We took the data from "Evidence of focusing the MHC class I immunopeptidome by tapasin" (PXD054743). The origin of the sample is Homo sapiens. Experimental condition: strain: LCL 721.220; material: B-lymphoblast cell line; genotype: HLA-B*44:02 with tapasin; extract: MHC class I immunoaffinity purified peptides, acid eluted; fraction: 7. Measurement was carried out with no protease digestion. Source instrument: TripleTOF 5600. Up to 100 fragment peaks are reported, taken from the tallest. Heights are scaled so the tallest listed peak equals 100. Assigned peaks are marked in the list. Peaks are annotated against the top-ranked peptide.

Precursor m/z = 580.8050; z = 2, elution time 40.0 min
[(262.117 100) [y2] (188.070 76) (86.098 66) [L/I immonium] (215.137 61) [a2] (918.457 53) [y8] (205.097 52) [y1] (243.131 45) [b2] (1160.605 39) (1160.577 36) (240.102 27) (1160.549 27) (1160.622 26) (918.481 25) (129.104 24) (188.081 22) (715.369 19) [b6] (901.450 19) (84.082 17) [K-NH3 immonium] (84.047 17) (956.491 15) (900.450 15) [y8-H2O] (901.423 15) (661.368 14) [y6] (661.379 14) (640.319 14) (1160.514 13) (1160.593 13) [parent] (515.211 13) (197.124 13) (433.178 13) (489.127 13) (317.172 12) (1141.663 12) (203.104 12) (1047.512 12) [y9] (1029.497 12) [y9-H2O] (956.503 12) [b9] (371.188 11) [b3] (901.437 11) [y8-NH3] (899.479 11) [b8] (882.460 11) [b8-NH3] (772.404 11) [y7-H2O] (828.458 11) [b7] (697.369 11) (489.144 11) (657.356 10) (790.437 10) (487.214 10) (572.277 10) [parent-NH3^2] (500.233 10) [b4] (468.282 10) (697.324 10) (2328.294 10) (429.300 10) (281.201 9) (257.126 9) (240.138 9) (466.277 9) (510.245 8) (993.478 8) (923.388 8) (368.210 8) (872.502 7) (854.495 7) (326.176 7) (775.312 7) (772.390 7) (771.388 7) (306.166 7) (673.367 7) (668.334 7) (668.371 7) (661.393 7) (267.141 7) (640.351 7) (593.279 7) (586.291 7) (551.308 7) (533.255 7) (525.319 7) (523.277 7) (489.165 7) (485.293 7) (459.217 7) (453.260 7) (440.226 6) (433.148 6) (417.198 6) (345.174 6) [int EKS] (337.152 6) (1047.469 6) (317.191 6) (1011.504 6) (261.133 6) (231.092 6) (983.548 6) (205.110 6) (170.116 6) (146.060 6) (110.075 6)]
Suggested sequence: LEQEKSLAGW (99%)
PTMs: none | Monoisotopic mass: 1159.5873 Da | Precursor mass error: +7.0 ppm | Bond coverage: 8 of 9 | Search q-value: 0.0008 | Protein: Intermediate conductance calcium-activated potassium channel protein 4 (KCNN4, O15554) | Precursor neutral mass: 1159.595 Da | Order not shown by the fragments: K5-S6